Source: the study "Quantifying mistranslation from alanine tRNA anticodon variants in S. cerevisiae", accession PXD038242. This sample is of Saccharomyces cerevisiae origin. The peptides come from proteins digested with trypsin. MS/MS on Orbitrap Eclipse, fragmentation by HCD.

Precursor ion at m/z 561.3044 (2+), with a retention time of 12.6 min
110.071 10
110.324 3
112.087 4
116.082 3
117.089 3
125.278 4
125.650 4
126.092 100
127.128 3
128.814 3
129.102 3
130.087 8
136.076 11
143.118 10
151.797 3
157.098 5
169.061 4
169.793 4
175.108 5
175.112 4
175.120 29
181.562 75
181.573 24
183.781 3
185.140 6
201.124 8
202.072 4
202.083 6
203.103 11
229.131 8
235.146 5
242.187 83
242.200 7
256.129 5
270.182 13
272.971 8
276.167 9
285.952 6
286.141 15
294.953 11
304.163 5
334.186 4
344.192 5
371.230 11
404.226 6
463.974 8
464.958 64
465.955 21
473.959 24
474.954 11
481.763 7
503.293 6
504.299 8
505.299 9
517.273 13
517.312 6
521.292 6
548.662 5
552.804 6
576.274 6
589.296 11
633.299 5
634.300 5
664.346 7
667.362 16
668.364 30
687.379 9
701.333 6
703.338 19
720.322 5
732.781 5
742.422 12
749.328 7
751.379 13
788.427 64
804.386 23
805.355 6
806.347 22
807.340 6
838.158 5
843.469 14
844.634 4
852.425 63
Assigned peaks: y1 at 175.120; y2 at 276.167; y4 at 517.312; y5 at 664.346; y6 at 751.379; y7 at 852.425; b2 at 270.182; b3 at 371.230; y6-CH4SO at 687.379; y7-CH4SO at 788.427; a1 at 143.118; a2 at 242.187; Imm-R-NH3 at 112.087; Imm-K(ac)-NH3 at 126.092
Candidate: K[+42.0106]VTSM[+15.9949]K[+42.0106]ATR - 90%
Mods: acetylation on K1, oxidation on M5 and acetylation on K6
Theoretical neutral mass: 1120.5910 Da
Precursor error: +2.9 ppm
Bond coverage: 6 of 8
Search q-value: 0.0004
Protein: Transcription initiation factor TFIID subunit 1 (TAF1, P46677)
Species: Saccharomyces cerevisiae
Precursor neutral mass: 1120.594 Da